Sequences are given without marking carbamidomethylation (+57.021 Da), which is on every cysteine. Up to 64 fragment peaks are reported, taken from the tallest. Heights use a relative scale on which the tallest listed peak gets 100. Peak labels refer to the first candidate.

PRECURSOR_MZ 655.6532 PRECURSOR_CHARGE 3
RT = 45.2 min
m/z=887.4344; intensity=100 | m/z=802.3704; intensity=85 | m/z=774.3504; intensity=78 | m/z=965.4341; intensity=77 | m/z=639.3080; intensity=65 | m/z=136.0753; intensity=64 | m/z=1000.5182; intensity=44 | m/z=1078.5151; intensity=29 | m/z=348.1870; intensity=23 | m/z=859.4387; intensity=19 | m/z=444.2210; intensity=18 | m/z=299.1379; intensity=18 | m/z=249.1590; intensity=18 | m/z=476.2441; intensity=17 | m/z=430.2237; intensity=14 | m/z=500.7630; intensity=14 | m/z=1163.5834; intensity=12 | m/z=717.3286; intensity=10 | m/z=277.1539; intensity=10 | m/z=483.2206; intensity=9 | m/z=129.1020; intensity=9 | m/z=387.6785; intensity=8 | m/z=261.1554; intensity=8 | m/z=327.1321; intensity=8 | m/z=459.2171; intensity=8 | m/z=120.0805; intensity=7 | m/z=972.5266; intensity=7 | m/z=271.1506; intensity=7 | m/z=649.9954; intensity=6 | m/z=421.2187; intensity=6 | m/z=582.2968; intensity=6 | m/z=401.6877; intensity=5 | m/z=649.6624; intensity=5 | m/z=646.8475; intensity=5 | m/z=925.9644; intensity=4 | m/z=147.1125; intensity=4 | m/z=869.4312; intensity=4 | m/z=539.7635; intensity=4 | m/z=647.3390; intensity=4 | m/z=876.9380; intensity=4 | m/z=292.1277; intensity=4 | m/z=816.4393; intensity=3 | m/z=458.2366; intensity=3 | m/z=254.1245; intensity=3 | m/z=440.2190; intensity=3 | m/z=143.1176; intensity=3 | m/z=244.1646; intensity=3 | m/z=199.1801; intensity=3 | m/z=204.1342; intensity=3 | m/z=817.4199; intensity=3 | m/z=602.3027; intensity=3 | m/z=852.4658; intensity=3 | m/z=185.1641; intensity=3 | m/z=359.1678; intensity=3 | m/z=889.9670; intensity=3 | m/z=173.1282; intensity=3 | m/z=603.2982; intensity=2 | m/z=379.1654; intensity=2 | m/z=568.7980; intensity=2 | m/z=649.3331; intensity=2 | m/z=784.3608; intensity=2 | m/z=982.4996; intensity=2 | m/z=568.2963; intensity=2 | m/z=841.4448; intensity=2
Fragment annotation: y1 +K (147.1125) | y2 +G (204.1342) | y3 +G (261.1554) | y4 +S (348.1870) | y5 +Q (476.2441) | y6 +Y (639.3080) | y7 +Y (802.3704) | y7^2+ (401.6877) | y8 +Y (965.4341) | y8^2+ (483.2206) | y9 +L (1078.5151) | y9^2+ (539.7635) | b2 +NR (271.1506) | b5 +PSF (602.3027) | b6 +D (717.3286) | b6^2+ (359.1678) | b7 +G (774.3504) | b7^2+ (387.6785) | b8 +I (887.4344) | b8^2+ (444.2210) | b9 +L (1000.5182) | b9^2+ (500.7630) | b10 +Y (1163.5834) | b10^2+ (582.2968) | y1-H2O (129.1020) | y5-H2O (458.2366) | y5-NH3 (459.2171) | y7-H2O (784.3608) | b2-NH3 (254.1245) | b7-NH3^2+ (379.1654) | b8-H2O (869.4312) | b9-H2O (982.4996) | a8 (859.4387) | a9 (972.5266) | LY-CO internal (249.1590) | LY internal (277.1539) | YQ internal (292.1277) | YY-CO internal (299.1379) | YY internal (327.1321) | LYY internal (440.2190) | immonium F (120.0805) | immonium Y (136.0753)
Rank 1: NRPSFDGILYYYQSGGK [0.99]
Mods: none; Order not shown by the fragments: N1-R2, P3-F5

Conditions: Experimental condition: run type: standard. How were the ions fragmented? By HCD. Origin: chemical peptide synthesis.